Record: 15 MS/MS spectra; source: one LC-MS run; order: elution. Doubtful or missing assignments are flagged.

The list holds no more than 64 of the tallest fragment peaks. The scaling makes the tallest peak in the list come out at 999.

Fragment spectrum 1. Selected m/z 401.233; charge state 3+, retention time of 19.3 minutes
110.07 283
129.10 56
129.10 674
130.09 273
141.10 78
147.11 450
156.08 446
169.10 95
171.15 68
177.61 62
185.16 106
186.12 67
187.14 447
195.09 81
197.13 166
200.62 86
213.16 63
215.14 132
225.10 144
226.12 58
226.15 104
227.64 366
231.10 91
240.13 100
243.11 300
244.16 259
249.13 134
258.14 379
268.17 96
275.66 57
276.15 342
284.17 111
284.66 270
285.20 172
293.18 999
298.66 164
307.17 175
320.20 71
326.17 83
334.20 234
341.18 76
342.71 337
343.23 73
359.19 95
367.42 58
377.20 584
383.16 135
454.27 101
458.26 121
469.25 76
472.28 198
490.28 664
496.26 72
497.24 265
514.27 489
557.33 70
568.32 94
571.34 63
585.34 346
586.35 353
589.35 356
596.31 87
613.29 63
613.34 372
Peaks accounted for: y1 +K = 147.11, y2 +E = 276.15, y3 +T = 377.20, y4 +L = 490.28, y5 +V = 589.35, b2 +RK = 285.20, b3^2 +N[+0.9840] = 200.62, b4 +N = 514.27, b5 +V = 613.34, b5^2 = 307.17, y1-H2O = 129.10, y1-NH3 = 130.09, y2-H2O = 258.14, y3-H2O = 359.19, y4-H2O = 472.28, y5-H2O = 571.34, b2-NH3 = 268.17, b4-H2O = 496.26, b4-NH3 = 497.24, b4-NH3^2 = 249.13, b5-NH3 = 596.31, b5-NH3^2 = 298.66, a5 = 585.34, int(VL-CO) = 185.16, int(LT-CO) = 187.14, int(LT-H2O) = 197.13, int(VL) = 213.16, int(LT) = 215.14, int(TE) = 231.10
Assignment: RKN[+0.9840]NVVLTEK
Assignment confidence: 70%
Other contenders: RKNN[+0.9840]VVLTEK 25%
These differ only in where the modification sits.

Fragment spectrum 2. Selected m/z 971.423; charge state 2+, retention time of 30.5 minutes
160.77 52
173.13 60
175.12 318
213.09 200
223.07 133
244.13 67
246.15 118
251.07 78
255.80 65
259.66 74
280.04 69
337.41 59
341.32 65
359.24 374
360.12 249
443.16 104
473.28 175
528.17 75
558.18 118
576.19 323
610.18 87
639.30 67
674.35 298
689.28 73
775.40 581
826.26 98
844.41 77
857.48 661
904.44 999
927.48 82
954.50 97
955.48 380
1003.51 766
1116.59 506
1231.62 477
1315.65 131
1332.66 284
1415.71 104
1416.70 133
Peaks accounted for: y1 +R = 175.12, y2 +A = 246.15, y3 +I = 359.24, y4 +N = 473.28, y6 +SN = 674.35, y7 +T = 775.40, y8 +E = 904.44, y9 +V = 1003.51, y10 +L = 1116.59, y11 +D = 1231.62, y12 +T = 1332.66, b2 +M[+31.9898]S = 251.07, b5 +PDM[+15.9949] = 610.18, b7 +TD = 826.26, y12-NH3 = 1315.65, y13-CH4SO = 1415.71, a2 = 223.07, int(PD) = 213.09, int(PDM[+15.9949]) = 360.12, int(PDM[+15.9949]TD) = 576.19, int(PDM[+15.9949]TDL) = 689.28
Assignment: M[+31.9898]SPDM[+15.9949]TDLVETSNNIAR
Assignment confidence: 85%
Modifications: dioxidation on M1 and oxidation on M5
Cleavages seen: 12 of 16
Order taken from the database: M1-S2, P3-M5, S12-N13

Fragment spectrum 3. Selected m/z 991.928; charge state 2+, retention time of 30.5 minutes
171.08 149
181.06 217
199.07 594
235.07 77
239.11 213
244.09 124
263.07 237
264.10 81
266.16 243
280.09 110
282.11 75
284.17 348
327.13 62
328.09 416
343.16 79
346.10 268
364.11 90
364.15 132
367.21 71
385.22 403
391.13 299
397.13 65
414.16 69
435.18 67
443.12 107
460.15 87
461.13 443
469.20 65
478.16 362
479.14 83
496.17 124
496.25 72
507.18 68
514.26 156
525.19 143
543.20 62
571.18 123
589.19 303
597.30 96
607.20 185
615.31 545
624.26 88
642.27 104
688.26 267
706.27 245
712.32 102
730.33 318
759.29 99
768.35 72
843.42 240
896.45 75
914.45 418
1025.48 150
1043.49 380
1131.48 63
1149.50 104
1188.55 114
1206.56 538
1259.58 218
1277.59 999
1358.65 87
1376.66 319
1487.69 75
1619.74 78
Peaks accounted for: y2 +HK = 284.17, y3 +T = 385.22, y4 +E = 514.26, y5 +T = 615.31, y6 +D = 730.33, y7 +L = 843.42, y8 +A = 914.45, y9 +E = 1043.49, y10 +Y = 1206.56, y11 +A = 1277.59, y12 +V = 1376.66, y14 +DQ = 1619.74, b3 +[+42.0106]-SSM[+15.9949] = 364.11, b4 +D = 479.14, b5 +Q = 607.20, b6 +V = 706.27, y2-H2O = 266.16, y3-H2O = 367.21, y4-H2O = 496.25, y5-H2O = 597.30, y6-H2O = 712.32, y8-H2O = 896.45, y9-H2O = 1025.48, y10-H2O = 1188.55, y11-H2O = 1259.58, y12-H2O = 1358.65, y13-NH3 = 1487.69, b2-H2O = 199.07, b3-H2O = 346.10, b4-H2O = 461.13, b5-CH4SO = 543.20, b5-H2O = 589.19, b6-CH4SO = 642.27, b6-H2O = 688.26, b7-H2O = 759.29, int(SM[+15.9949]) = 235.07, int(TH) = 239.11, int(DQ) = 244.09, int(M[+15.9949]D) = 263.07, int(DQV) = 343.16, int(AYE) = 364.15, int(M[+15.9949]DQ) = 391.13, int(AYEA) = 435.18, int(TETH) = 469.20, int(SM[+15.9949]DQ) = 478.16
Assignment: [+42.0106]-SSM[+15.9949]DQVAYEALDTETHK
Assignment confidence: 90%
Modifications: acetylation on the N-terminus and oxidation on M3
Cleavages seen: 13 of 16
Order taken from the database: S1-M3, H16-K17

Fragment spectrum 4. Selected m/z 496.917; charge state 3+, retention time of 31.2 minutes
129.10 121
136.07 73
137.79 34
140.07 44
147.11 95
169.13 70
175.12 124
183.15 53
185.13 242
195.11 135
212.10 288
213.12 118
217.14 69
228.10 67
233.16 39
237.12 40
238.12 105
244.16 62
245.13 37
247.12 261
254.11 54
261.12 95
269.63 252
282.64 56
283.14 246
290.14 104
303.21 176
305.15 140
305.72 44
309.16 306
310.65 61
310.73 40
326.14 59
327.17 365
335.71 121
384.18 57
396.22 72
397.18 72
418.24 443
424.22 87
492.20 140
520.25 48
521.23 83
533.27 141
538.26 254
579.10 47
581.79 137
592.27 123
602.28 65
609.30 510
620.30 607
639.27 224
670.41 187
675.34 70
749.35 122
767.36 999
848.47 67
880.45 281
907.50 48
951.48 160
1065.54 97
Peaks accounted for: y1 +K = 147.11, y2 +R = 303.21, y3 +D = 418.24, y4 +D = 533.27, y5 +S = 620.30, y5^2 = 310.65, y6 +F = 767.36, y6^2 = 384.18, y7 +L = 880.45, y8 +A = 951.48, y10^2 +PN = 581.79, b2 +[+26.0157]-VS = 213.12, b3 +N = 327.17, b4 +P = 424.22, b5 +N = 538.26, b6 +A = 609.30, y1-H2O = 129.10, y5-H2O = 602.28, y6-H2O = 749.35, b2-H2O = 195.11, b3-H2O = 309.16, b5-H2O = 520.25, b5-NH3 = 521.23, b6-NH3 = 592.27, a2 = 185.13, a4 = 396.22, int(NP) = 212.10, int(PNA) = 283.14, int(NPN) = 326.14, int(NPNA) = 397.18
Assignment: [+26.0157]-VSNPNALFSDDRK
Assignment confidence: 90%
Modifications: an acetaldehyde adduct on the N-terminus
Cleavages seen: 11 of 12
Order taken from the database: V1-S2

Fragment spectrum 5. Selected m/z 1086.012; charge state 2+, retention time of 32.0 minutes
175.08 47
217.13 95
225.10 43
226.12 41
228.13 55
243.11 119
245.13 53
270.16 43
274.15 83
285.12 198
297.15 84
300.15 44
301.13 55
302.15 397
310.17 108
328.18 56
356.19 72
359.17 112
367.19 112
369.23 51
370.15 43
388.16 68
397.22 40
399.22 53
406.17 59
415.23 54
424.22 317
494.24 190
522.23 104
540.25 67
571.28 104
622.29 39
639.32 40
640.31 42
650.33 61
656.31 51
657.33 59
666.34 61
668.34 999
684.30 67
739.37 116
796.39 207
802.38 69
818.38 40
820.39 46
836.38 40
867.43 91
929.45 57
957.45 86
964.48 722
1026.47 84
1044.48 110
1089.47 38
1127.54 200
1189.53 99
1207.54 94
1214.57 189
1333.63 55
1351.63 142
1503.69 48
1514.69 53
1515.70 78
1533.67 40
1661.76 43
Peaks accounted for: y2 +YK = 310.17, y3 +G = 367.19, y4 +G = 424.22, y5 +F = 571.28, y6 +P = 668.34, y7 +A = 739.37, y8 +G = 796.39, y9 +A = 867.43, y10 +P = 964.48, y11 +Y = 1127.54, y12 +S = 1214.57, y13 +H = 1351.63, y14 +Y = 1514.69, b2 +VW[+15.9949] = 302.15, b3 +I = 415.23, b5 +NQ = 657.33, b6 +Y = 820.39, b7 +H = 957.45, b8 +S = 1044.48, b9 +Y = 1207.54, b13 = 1503.69, y13-H2O = 1333.63, b3-H2O = 397.22, b5-H2O = 639.32, b6-H2O = 802.38, b8-H2O = 1026.47, b9-H2O = 1189.53, a2 = 274.15, a7 = 929.45, int(PF-CO) = 217.13, int(HS) = 225.10, int(PAG) = 226.12, int(IN) = 228.13, int(NQ) = 243.11, int(PF) = 245.13, int(PAGA) = 297.15, int(YH) = 301.13, int(INQ) = 356.19, int(PFGG) = 359.17, int(YHS-H2O) = 370.15, int(YHS) = 388.16, int(NQY) = 406.17, int(PFGGY) = 522.23, y14 iso1 = 1515.70
Assignment: VW[+15.9949]INQYHSYPAGAPFGGYK
Assignment confidence: 75%

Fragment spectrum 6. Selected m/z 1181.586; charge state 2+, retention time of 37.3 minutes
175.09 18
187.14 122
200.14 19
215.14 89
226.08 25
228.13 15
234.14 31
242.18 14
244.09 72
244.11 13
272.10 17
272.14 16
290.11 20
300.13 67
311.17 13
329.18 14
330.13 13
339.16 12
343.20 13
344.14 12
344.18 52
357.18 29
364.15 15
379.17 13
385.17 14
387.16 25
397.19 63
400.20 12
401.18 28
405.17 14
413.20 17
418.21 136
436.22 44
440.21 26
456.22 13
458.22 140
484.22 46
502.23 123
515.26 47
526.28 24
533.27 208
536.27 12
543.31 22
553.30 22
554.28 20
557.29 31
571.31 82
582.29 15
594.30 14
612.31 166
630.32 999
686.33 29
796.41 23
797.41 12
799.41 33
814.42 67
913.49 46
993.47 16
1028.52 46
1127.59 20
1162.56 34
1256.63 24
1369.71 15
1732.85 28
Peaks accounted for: y2 +SK = 234.14, y3 +W[+15.9949] = 436.22, y4 +P = 533.27, y5 +P = 630.32, y8 +TFD = 993.47, b2 +TI = 215.14, b3 +E = 344.18, b4 +N = 458.22, b5 +I = 571.31, b7 +KD = 814.42, b8 +V = 913.49, b9 +D = 1028.52, b10 +V = 1127.59, b11 +E = 1256.63, b12 +I = 1369.71, b15 +TFD = 1732.85, y3-H2O = 418.21, y4-H2O = 515.26, y5-H2O = 612.31, b4-H2O = 440.21, b5-H2O = 553.30, b5-NH3 = 554.28, b7-H2O = 796.41, a2 = 187.14, a5 = 543.31, int(NI-CO) = 200.14, int(EN-H2O) = 226.08, int(NI) = 228.13, int(IK) = 242.18, int(EN) = 244.09, int(W[+15.9949]S-H2O) = 272.10, int(PW[+15.9949]-CO) = 272.14, int(W[+15.9949]S) = 290.11, int(PW[+15.9949]) = 300.13, int(DVD) = 330.13, int(IEN-H2O) = 339.16, int(KDV) = 343.20, int(DVE) = 344.14, int(IEN) = 357.18, int(TFD) = 364.15, int(PW[+15.9949]S) = 387.16, int(PPW[+15.9949]) = 397.19, int(PPW[+15.9949]S) = 484.22
Assignment: TIENIKDVDVEITFDPPW[+15.9949]SK
Assignment confidence: 90%
Modifications: oxidation on W18
Cleavages seen: 14 of 19
Order taken from the database: T1-I2, K6-D7, T13-D15, S19-K20

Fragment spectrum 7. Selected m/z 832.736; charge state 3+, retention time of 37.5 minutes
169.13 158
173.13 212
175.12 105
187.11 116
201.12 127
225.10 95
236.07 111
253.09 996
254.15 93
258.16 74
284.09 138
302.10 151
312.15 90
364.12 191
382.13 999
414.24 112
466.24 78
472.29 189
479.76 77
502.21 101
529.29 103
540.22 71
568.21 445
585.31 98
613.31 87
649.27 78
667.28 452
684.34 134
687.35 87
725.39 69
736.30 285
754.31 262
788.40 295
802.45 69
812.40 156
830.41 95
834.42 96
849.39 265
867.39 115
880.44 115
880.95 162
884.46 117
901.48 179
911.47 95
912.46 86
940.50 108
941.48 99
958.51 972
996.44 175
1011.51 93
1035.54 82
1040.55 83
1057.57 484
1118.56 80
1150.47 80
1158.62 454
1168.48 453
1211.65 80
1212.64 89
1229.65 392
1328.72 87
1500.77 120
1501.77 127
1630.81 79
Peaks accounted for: y5 = 687.35, y6 +T = 788.40, y7 +I = 901.48, y8 +G = 958.51, y8^2 = 479.76, y9 +V = 1057.57, y9^2 = 529.29, y10 +T = 1158.62, y11 +A = 1229.65, y12 +V = 1328.72, y14 +GD = 1500.77, b2 +DH = 253.09, b3 +E = 382.13, b4 +W = 568.21, b5 +V = 667.28, b6 +S = 754.31, b7 +I = 867.39, b8 +E = 996.44, b10 +GD = 1168.48, y7-NH3 = 884.46, y8-H2O = 940.50, y8-NH3 = 941.48, y9-NH3 = 1040.55, y11-H2O = 1211.65, b3-H2O = 364.12, b5-H2O = 649.27, b6-H2O = 736.30, b7-H2O = 849.39, b10-H2O = 1150.47, a2 = 225.10, a4 = 540.22, int(SI-CO) = 173.13, int(VS) = 187.11, int(SI) = 201.12, int(EGD-H2O) = 284.09, int(EGD) = 302.10, int(GITH[+57.0215]) = 466.24, y11-H2O iso1 = 1212.64, y14 iso1 = 1501.77
Assignment: DHEWVSIEGDVATVGITH[+57.0215]FAQK
Assignment confidence: 40%
Other contenders: DHEWVSIEGDVATVGITHFAQK[+57.0215] 30%
These differ only in where the modification sits.

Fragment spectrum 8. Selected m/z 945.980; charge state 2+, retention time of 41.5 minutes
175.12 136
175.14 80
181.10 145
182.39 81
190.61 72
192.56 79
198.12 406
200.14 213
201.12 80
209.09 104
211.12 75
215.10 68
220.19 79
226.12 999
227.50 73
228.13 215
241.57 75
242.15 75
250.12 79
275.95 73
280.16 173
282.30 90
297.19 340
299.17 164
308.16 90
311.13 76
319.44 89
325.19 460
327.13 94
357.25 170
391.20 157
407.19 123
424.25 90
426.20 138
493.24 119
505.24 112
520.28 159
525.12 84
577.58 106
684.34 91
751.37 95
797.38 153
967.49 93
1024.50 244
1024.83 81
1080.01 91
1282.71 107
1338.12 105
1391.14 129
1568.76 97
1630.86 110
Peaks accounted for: y3 +MEK = 407.19, y4 +L = 520.28, y6 +NY = 797.38, y8 +GI = 967.49, y9 +G = 1024.50, b2 +[+26.0157]-QA = 226.12, b3 +V = 325.19, b4 +V = 424.25, b2-NH3 = 209.09, b3-NH3 = 308.16, a2 = 198.12, a3 = 297.19, int(IN-CO) = 200.14, int(TV) = 201.12, int(VD) = 215.10, int(IN) = 228.13, int(INY) = 391.20
Assignment: [+26.0157]-QAVVDQTVGGINYLMEK
Assignment confidence: 90%
Modifications: an acetaldehyde adduct on the N-terminus
Cleavages seen: 8 of 16
Order taken from the database: Q1-A2, D5-V8, G10-I11, N12-Y13, M15-K17

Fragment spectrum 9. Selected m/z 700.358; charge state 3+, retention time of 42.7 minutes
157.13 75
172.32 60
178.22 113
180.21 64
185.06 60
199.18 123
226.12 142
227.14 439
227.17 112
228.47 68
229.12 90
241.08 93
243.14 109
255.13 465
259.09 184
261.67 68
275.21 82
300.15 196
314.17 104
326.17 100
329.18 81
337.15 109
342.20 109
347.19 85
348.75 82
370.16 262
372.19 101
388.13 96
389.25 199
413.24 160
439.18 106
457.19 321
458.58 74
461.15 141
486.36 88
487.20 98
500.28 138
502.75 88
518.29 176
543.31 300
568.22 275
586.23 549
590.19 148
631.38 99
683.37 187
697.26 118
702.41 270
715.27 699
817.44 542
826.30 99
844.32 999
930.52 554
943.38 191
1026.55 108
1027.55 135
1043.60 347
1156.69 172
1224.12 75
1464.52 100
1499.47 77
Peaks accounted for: y2 +KK = 275.21, y3 +N = 389.25, y4 +E = 518.29, y5 +I = 631.38, y6 +A = 702.41, y7 +D = 817.44, y8 +L = 930.52, y9 +L = 1043.60, y10 +I = 1156.69, b2 +[+26.0157]-VE = 255.13, b3 +D = 370.16, b4 +S = 457.19, b5 +E = 586.23, b6 +E = 715.27, b7 +E = 844.32, b8 +V = 943.38, y4-H2O = 500.28, b4-H2O = 439.18, b5-H2O = 568.22, b6-H2O = 697.26, b7-H2O = 826.30, a2 = 227.14, int(IL-CO) = 199.18, int(IL) = 227.17, int(EV) = 229.12, int(EE-H2O) = 241.08, int(NK) = 243.14, int(EE) = 259.09, int(LDA) = 300.15, int(AIE) = 314.17, int(EVI) = 342.20, int(ENK) = 372.19, int(LLDA) = 413.24, int(EDSE) = 461.15, int(EEEV) = 487.20
Assignment: [+26.0157]-VEDSEEEVILLDAIENKK
Assignment confidence: 90%
Modifications: an acetaldehyde adduct on the N-terminus
Cleavages seen: 15 of 17
Order taken from the database: V1-E2

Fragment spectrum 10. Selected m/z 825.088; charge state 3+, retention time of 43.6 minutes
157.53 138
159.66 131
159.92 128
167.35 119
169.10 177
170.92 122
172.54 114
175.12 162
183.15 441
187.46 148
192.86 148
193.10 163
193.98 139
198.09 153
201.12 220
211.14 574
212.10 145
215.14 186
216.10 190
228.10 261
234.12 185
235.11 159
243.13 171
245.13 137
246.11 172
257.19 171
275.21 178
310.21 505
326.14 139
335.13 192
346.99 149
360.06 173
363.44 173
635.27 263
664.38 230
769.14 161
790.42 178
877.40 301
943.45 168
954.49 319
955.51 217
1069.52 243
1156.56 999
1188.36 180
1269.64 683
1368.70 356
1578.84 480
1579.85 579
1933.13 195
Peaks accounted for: y2 +KK = 275.21, y5 +NQF = 664.38, y7 +FE[+14.0157] = 954.49, y8 +D = 1069.52, y9 +S = 1156.56, y10 +L = 1269.64, y11 +V = 1368.70, y13 +PL = 1578.84, b3 +YGN = 335.13, y2-H2O = 257.19, b9-H2O = 877.40, a2 = 193.10, int(TSG-H2O) = 228.10, int(TSG) = 246.11, int(PLV) = 310.21, y13 iso1 = 1579.85
Assignment: YGNTTSGTLPLVLSDFE[+14.0157]NQFKK
Assignment confidence: 40%

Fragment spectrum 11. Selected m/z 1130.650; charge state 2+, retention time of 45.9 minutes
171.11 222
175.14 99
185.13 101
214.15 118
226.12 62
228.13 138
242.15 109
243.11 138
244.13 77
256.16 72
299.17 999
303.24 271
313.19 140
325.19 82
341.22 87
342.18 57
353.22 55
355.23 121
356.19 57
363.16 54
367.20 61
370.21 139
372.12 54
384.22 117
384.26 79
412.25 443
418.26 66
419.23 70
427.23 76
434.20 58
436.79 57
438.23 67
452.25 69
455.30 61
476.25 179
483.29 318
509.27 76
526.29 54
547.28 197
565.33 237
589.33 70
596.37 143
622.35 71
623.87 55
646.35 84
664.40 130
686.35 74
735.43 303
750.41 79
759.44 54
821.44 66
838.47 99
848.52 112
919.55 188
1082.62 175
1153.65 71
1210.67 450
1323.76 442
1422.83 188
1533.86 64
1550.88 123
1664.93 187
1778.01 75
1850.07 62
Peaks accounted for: y2 +K[+28.0313]K = 303.24, y3 +D = 418.26, y4 +F = 565.33, y5 +V = 664.40, y6 +A = 735.43, y7 +I = 848.52, y8 +A = 919.55, y9 +Y = 1082.62, y10 +A = 1153.65, y11 +G = 1210.67, y12 +L = 1323.76, y13 +V = 1422.83, y14 +Q = 1550.88, y15 +N = 1664.93, y16 +L = 1778.01, b2 +AV = 171.11, b3 +Q = 299.17, b4 +I = 412.25, b5 +A = 483.29, b6 +L = 596.37, b8 +NQ = 838.47, y14-NH3 = 1533.86, b8-NH3 = 821.44, a4 = 384.26, a5 = 455.30, int(IA) = 185.13, int(QI-CO) = 214.15, int(VQ) = 228.13, int(QI) = 242.15, int(NQ) = 243.11, int(AIA) = 256.16, int(QIA) = 313.19, int(VQI) = 341.22, int(NQV) = 342.18, int(AIAV) = 355.23, int(LNQ) = 356.19, int(GAYA) = 363.16, int(ALNQ) = 427.23
Assignment: AVQIALNQVLGAYAIAVFDK[+28.0313]K
Assignment confidence: 55%
Other contenders: AVQIALNQVLGAYAIAVFDKK[+28.0313] 35%
These differ only in where the modification sits.

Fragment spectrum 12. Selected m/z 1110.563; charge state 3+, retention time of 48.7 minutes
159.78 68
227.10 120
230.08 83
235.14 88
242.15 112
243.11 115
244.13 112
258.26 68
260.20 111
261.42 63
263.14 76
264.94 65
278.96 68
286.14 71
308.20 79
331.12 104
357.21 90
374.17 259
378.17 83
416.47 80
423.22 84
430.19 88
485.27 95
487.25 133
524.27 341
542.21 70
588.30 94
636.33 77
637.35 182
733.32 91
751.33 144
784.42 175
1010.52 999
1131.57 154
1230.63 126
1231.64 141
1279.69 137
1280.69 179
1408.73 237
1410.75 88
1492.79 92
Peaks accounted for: y2 +LK = 260.20, y3 +M[+31.9898] = 423.22, y4 +T = 524.27, y5 +L = 637.35, y6 +F = 784.42, y8 +PE = 1010.52, y11 +GIV = 1279.69, y12 +E = 1408.73, b2 +DK = 244.13, b3 +I = 357.21, b4 +Q = 485.27, b9 = 1131.57, b10 +V = 1230.63, b2-NH3 = 227.10, int(DN) = 230.08, int(VY-CO) = 235.14, int(IQ) = 242.15, int(QN) = 243.11, int(VY) = 263.14, int(VEG) = 286.14, int(TDN) = 331.12, int(PEF) = 374.17, int(LTM[+31.9898]) = 378.17, int(VTDN) = 430.19, int(PEFL) = 487.25, int(PEFLT) = 588.30, int(PEFLTM[+31.9898]) = 751.33, b10 iso1 = 1231.64, y11 iso1 = 1280.69
Assignment: DKIQLYQNQVYVTDNVEGIVPEFLTM[+31.9898]LK
Assignment confidence: 90%
Modifications: dioxidation on M26
Cleavages seen: 13 of 27
Order taken from the database: D1-K2, L5-Q9, Y11-V16, G18-V20, P21-E22, L27-K28

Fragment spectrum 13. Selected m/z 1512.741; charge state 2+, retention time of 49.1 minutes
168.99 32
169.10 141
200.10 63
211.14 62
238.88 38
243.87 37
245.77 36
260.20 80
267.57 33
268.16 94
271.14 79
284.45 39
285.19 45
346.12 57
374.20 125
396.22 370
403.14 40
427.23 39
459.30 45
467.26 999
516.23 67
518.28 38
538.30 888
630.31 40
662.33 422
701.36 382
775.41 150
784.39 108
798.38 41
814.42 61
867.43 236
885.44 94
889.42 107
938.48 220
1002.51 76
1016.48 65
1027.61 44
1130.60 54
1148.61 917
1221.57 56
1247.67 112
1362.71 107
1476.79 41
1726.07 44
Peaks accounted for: y2 +IK = 260.20, y4 +EE = 518.28, y6 +GS = 662.33, y7 +I = 775.41, y8 +Y = 938.48, y10 +PL = 1148.61, y11 +V = 1247.67, y12 +D = 1362.71, b2 +[+26.0157]-AA = 169.10, b3 +V = 268.16, b4 +Q = 396.22, b5 +A = 467.26, b6 +A = 538.30, b7 +Y = 701.36, y10-H2O = 1130.60, b8-H2O = 784.39, b9-H2O = 885.44, b10-H2O = 1016.48, int(QA) = 200.10, int(PL) = 211.14, int(QAA) = 271.14, int(SEE) = 346.12, int(PLY) = 374.20, int(GSEE) = 403.14
Assignment: [+26.0157]-AAVQAAYTTMWNSQIDVPLYIGSEEIK
Assignment confidence: 90%
Modifications: an acetaldehyde adduct on the N-terminus
Cleavages seen: 14 of 26
Order taken from the database: A1-A2, T8-I15, P18-L19, G22-S23, I26-K27

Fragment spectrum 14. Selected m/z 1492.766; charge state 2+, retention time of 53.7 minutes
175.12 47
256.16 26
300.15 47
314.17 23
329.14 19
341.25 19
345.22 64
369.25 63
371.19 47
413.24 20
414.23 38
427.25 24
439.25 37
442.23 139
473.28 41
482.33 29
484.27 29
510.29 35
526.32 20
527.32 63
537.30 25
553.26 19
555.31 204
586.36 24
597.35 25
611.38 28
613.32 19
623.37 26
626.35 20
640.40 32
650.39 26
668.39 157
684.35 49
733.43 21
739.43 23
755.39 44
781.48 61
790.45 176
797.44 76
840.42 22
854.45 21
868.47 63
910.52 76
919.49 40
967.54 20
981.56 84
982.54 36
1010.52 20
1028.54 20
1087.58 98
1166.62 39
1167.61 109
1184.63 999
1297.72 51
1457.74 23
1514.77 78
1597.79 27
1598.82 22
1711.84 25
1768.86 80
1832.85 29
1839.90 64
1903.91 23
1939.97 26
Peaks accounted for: y1 +R = 175.12, y3 +GL = 345.22, y4 +Q = 473.28, y5 +L = 586.36, y6 +F = 733.43, y7 +G = 790.45, y8 +E = 919.49, y10 +PA = 1087.58, y11 +P = 1184.63, y12 +I = 1297.72, y13 +C[+57.0215] = 1457.74, y14 +G = 1514.77, y17 +GNM[+15.9949] = 1832.85, y18 +A = 1903.91, b3 +GEI = 300.15, b4 +A = 371.19, b5 +A = 442.23, b6 +I = 555.31, b7 +I = 668.39, b8 +I = 781.48, b9 +E = 910.52, b10 +A = 981.56, y11-H2O = 1166.62, y11-NH3 = 1167.61, y16-CH4SO = 1711.84, y17-CH4SO = 1768.86, y18-CH4SO = 1839.90, b6-H2O = 537.30, b7-H2O = 650.39, a5 = 414.23, a6 = 527.32, a7 = 640.40, int(IAA) = 256.16, int(EIA) = 314.17, int(IAAI) = 369.25, int(IEAV) = 413.24, int(IIEA) = 427.25
Assignment: GEIAAIIIEAVAGNM[+15.9949]GC[+57.0215]IPPAEGFLQGLR selected as M+1
Assignment confidence: 99%
Modifications: oxidation on M15 and carbamidomethylation on C17
Cleavages seen: 22 of 28
Order taken from the database: G1-I3, G13-M15, P20-A21, G27-L28

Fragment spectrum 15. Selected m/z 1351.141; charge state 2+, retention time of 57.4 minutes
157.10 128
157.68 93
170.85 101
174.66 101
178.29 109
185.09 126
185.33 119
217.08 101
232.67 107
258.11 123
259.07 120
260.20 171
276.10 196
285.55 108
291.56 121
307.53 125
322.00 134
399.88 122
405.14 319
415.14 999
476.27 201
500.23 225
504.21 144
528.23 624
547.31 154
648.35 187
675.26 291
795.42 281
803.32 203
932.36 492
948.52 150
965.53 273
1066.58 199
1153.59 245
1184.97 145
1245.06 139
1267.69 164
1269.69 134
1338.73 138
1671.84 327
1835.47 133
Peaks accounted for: y2 +IK = 260.20, y4 +SE = 476.27, y5 +A = 547.31, y6 +T = 648.35, y7 +F = 795.42, y9 +GL = 965.53, y10 +T = 1066.58, y11 +S = 1153.59, b2 +[+26.0157]-SA = 185.09, b4 +DD = 415.14, b5 +I = 528.23, b6 +M[+15.9949] = 675.26, b7 +Q = 803.32, b8 +E = 932.36, a2 = 157.10, a5 = 500.23, int(SE) = 217.08, int(QE) = 258.11, int(M[+15.9949]Q) = 276.10, int(M[+15.9949]QE) = 405.14, int(DIM[+15.9949]Q) = 504.21
Assignment: [+26.0157]-SADDIM[+15.9949]QEVFDAALSTGLFTASEIK
Assignment confidence: 90%
Modifications: an acetaldehyde adduct on the N-terminus and oxidation on M6
Cleavages seen: 14 of 24
Order taken from the database: S1-A2, V9-L14, G17-L18, S22-E23, I24-K25

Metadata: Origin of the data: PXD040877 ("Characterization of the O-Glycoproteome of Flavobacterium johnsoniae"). The sample was sourced from Flavobacterium johnsoniae UW101. Cells fractionated into membrane, soluble and culture fluid; SDS-PAGE, 12 gel bands excised, in-gel trypsin digestion; label-free LC-MS/MS on Orbitrap Fusion Lumos. Conditions of this sample: strain: UW101; material: soluble fraction; extract: SDS-PAGE gel bands, trypsin digest. Protease for the digest: trypsin. Measured on Orbitrap Fusion Lumos.